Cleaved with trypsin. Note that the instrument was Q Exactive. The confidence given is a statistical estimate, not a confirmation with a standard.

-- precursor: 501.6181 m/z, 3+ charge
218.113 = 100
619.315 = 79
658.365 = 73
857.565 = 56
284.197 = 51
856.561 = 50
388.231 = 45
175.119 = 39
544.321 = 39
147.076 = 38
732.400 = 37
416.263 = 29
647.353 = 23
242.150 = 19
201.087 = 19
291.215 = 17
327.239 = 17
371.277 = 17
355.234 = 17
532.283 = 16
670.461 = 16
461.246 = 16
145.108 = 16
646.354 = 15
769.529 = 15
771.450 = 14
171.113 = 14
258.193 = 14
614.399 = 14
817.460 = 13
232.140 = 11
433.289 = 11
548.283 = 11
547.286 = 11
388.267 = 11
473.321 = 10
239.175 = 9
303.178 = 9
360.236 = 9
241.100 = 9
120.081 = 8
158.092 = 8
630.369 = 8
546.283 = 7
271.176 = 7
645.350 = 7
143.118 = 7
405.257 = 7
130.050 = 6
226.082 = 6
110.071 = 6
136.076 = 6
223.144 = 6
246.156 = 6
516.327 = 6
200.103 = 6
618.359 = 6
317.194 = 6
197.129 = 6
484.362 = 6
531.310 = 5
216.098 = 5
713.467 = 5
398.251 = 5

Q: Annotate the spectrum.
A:
y_1 +R 175.119
y_2 +A 246.156
y_4 +SQ 461.246
y_5 +A 532.283
y_6 +S 619.315
y_7 +L 732.400
b_2 +[iTRAQ4plex]-AS 303.178
b_3 +L 416.263
b_4 +Q 544.321
b_5 +N 658.365
b_6 +L 771.450
y_1-NH3 158.092
b_3-H2O 398.251
a_3 388.267
a_4 516.327
a_5 630.369
intact tag 145.108

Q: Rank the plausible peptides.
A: [iTRAQ4plex]-ASLQNLLSASQAR
P(correct): 0.99